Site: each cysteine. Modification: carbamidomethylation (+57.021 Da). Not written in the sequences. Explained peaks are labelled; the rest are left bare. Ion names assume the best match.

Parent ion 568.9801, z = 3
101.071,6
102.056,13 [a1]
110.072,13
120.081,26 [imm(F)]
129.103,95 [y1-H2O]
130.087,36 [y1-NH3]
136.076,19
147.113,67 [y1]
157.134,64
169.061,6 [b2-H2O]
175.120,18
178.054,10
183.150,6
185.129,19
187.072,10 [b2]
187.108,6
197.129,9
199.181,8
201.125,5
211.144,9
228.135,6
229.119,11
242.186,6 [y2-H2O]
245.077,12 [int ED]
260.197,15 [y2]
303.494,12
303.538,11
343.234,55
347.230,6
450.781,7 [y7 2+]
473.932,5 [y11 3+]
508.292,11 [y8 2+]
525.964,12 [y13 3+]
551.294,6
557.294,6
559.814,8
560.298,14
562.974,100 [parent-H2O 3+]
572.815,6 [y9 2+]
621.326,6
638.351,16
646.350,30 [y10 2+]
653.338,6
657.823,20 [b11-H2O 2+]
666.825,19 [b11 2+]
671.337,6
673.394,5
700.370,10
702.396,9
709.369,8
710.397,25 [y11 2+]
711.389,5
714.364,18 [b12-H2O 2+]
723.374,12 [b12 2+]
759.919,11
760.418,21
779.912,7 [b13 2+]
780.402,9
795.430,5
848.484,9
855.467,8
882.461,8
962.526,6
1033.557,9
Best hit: EGVKFEDRIEEILK
Est. probability: 99%
Intensity explained: 54%
Protein: Probable transaldolase (fsa, A0ABT6TH84)

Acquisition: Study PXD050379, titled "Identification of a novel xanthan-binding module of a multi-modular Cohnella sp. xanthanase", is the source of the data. Taxon: Cohnella sp. Digested with trypsin. Instrument used: Q Exactive HF. Fragmentation used: HCD.